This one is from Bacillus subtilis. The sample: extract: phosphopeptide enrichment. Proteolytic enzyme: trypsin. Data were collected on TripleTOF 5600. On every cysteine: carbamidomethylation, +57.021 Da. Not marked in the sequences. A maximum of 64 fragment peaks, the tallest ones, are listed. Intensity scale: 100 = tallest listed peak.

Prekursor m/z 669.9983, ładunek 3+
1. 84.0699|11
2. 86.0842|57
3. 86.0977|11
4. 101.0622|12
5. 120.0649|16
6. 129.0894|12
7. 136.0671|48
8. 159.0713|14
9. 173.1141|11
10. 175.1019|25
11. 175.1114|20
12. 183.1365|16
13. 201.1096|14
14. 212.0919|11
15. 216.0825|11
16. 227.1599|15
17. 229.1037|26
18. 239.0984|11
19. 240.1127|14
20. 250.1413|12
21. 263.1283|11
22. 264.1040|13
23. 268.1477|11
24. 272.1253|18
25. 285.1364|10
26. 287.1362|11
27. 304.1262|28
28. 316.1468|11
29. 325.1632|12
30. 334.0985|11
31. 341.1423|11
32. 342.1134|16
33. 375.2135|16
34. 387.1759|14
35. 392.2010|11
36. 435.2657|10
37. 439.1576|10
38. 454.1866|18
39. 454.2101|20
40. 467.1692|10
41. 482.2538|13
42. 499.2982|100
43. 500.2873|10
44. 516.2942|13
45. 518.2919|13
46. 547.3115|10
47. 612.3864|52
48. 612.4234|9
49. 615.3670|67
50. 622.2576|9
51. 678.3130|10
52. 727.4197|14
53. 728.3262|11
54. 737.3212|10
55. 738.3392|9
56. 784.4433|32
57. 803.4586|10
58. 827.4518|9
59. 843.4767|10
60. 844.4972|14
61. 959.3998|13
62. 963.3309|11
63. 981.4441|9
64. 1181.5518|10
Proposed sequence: LSDMGYTVEDLGDIPINR (90%)
Elemental formula: C86H138N22O31S
Mass error: +5.6 ppm
Explained intensity: 20%
Backbone bonds with an ion: 5 of 17
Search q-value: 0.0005
Source protein: Arginase (rocF, P39138)
Location: 37-54
Protein's organism: Bacillus subtilis
Precursor neutral mass: 2006.973 Da
Residues the ladder does not order: L1-D3, M4-L11, P15-R18
Ions assigned: y4 499.2982, y5 612.3864, y6 727.4197, y7 784.4433, b3 316.1468, imm L/I 86.0977